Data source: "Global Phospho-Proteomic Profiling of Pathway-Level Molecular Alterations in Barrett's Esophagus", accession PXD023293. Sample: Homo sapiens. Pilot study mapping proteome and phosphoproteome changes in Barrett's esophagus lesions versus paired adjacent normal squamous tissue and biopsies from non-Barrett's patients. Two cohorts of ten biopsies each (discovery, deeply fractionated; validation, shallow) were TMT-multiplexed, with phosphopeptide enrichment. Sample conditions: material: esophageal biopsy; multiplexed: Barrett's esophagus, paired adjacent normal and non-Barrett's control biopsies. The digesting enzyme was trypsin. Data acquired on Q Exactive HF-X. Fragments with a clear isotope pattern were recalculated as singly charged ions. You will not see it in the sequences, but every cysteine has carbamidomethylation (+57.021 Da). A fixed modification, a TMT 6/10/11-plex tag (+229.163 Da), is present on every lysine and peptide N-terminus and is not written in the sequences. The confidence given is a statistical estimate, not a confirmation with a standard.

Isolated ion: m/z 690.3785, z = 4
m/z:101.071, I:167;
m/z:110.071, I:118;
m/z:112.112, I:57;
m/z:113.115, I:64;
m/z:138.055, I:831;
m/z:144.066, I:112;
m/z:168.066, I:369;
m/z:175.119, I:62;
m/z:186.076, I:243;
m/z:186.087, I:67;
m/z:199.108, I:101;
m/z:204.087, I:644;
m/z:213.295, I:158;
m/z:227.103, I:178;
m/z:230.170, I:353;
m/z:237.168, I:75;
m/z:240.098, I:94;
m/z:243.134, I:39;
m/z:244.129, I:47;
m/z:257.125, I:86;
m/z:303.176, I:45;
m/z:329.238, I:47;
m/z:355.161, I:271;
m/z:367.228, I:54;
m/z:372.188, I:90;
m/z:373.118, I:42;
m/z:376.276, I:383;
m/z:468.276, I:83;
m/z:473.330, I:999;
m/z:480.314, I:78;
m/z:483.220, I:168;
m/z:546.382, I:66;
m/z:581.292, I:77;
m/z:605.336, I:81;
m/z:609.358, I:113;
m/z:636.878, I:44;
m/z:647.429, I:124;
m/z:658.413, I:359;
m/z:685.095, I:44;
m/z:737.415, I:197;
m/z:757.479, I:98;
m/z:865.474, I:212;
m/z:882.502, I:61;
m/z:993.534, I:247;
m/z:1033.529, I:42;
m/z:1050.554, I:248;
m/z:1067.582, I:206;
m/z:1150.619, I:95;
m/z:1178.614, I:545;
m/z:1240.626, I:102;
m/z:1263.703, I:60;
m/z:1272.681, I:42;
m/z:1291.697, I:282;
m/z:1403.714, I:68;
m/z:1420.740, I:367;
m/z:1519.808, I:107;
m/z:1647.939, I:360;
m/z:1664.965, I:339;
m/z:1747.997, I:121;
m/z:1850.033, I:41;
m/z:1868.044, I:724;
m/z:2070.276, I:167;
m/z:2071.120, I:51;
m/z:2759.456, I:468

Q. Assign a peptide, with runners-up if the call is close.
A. HLEQQQGQLEVPEQQVGQPK
Conf.: 0.99
Alternatives: none

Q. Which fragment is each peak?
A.
immonium Q 101.071
immonium H 110.071
cleaved tag 230.170
y2^2 237.168
internal PEQ 355.161
b1 367.228
y1 376.276
y2 473.330
b2 480.314
internal PEQQ 483.220
b8-17^2 581.292
b3 609.358
y4 658.413
b4 737.415
y5 757.479
b5 865.474
b6 993.534
b7-17 1033.529
b7 1050.554
a8 1150.619
b8 1178.614
a9 1263.703
b9 1291.697
b10-17 1403.714
b10 1420.740
b11 1519.808

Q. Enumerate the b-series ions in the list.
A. b1, b2, b3, b4, b5, b6, b7, b8, b9, b10 and b11.

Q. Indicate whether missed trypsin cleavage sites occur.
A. No site was missed.

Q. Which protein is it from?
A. Involucrin (IVL, P07476), residues 442 to 461.

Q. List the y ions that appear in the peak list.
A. y1, y2, y4 and y5.